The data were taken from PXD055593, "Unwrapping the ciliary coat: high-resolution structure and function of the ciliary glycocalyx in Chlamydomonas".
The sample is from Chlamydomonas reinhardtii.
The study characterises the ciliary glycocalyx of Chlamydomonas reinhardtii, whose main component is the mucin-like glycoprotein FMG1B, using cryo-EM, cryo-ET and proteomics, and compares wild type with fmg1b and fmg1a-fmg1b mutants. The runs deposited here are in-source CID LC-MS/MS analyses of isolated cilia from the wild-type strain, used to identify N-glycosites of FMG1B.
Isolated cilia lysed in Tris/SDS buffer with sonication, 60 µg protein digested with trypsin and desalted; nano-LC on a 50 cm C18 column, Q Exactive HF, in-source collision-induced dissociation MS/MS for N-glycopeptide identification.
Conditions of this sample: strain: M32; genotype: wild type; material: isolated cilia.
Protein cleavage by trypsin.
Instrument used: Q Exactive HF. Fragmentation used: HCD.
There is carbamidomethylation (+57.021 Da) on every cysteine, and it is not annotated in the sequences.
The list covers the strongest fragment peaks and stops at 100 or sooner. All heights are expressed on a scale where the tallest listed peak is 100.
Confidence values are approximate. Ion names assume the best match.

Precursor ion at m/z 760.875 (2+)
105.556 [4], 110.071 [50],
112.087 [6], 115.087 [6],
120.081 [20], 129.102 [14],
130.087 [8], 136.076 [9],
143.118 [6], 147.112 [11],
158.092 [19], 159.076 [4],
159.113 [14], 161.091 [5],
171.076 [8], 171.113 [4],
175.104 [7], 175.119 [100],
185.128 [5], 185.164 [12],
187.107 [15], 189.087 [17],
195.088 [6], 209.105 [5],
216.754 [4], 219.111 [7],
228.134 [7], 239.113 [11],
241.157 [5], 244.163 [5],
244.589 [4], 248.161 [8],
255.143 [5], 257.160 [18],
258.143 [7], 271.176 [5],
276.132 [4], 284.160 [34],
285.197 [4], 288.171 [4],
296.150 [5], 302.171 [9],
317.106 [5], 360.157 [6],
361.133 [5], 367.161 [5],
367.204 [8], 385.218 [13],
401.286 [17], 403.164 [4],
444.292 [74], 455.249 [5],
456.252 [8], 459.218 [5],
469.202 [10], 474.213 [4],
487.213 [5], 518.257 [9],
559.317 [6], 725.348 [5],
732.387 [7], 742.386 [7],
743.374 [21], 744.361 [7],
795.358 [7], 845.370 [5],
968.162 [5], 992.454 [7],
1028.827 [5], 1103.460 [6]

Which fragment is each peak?
147.112 y1 +K; 248.161 y2 +T; 385.218 y3 +H; 456.252 y4 +A; 845.370 y7 +MEE; 992.454 y8 +F; 189.087 b2 +TS; 302.171 b3 +L; 129.102 y1-H2O; 130.087 y1-NH3; 367.204 y3-H2O; 171.076 b2-H2O; 284.160 b3-H2O; 161.091 a2; 110.071 H immonium; 120.081 F immonium

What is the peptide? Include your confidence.
#1 TSLVQFMEEAHTK | 0.99